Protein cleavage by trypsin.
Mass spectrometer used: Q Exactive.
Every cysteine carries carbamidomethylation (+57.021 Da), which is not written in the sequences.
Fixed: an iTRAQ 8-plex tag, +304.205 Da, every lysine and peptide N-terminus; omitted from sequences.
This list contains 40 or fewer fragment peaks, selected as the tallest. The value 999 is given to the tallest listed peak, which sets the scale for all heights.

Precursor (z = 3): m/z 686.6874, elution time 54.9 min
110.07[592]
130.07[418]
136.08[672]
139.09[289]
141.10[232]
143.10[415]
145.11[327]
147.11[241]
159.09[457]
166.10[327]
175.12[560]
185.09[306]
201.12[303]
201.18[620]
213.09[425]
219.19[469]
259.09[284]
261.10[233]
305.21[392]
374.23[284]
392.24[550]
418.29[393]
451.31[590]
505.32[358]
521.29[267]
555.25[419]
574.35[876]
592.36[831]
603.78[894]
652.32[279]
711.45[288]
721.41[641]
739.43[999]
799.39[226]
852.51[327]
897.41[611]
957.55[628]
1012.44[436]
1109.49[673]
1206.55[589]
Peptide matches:
1. SISFIPPDGEFELM(+15.99)R | 0.99
Elemental formula: C86[13C]7H144N21[15N]O28S
Monoisotopic mass: 2057.0446 Da
Bonds covered: 9 of 14
Order not fixed by the main ion series: G9-M14
Fragment ions:
175.12,y1
185.09,PD-CO internal
201.12,IS internal
213.09,PD internal
305.21,tag ion
392.24,b1
505.32,b2
555.25,y9++
574.35,b3-H2O
592.36,b3
603.78,y10++
721.41,b4-H2O
739.43,b4
852.51,b5
897.41,y7
1012.44,y8
1109.49,y9
1206.55,y10